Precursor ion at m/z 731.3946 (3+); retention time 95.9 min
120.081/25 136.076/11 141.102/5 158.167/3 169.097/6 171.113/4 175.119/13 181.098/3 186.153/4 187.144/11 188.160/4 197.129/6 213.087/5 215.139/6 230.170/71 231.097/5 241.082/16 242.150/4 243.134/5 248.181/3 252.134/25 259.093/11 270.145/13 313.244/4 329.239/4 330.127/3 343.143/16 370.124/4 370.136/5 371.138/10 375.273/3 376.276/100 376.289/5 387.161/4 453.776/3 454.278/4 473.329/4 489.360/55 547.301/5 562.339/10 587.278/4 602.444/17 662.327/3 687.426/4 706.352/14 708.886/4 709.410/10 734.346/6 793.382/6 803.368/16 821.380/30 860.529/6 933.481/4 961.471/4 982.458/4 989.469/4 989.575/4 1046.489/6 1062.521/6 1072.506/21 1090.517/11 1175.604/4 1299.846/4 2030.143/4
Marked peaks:
120.081	imm(F)
141.102	internal PA-CO
169.097	internal PA
187.144	internal TI-CO
197.129	internal TI-H2O
215.139	internal TI
230.170	tag ion
231.097	internal EE-CO
241.082	internal EE-H2O
243.134	internal IE
252.134	internal PAT-H2O
259.093	internal EE
270.145	internal PAT
370.136	b3-NH3
376.276	y1
387.161	b3
489.360	y2
587.278	b5
602.444	y3
706.352	a6
734.346	b6
793.382	a7
803.368	b7-H2O
821.380	b7
860.529	y5
961.471	a9
989.469	b9
989.575	y6
1062.521	a10
1072.506	b10-H2O
1090.517	b10
Ranking:
1) DRDVTFSPATIEEELIK(+229.16) (confidence 0.99)
Mods: a TMT 6/10/11-plex tag on K17 | Error: +2.0 ppm | Explained intensity: 74% | Cleavages seen: 11 of 16 | From protein: Mesencephalic astrocyte-derived neurotrophic factor (Manf, Q9CXI5) | Position in protein: 43-59 | Neutral mass: 2191.162 Da | Residues whose order the peaks leave open: D1-D3, V4-T5, P8-A9

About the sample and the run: The sample was sourced from Mus musculus. Sample conditions: material: liver. The protein sample was treated with trypsin for digestion. Spectra from Q Exactive HF.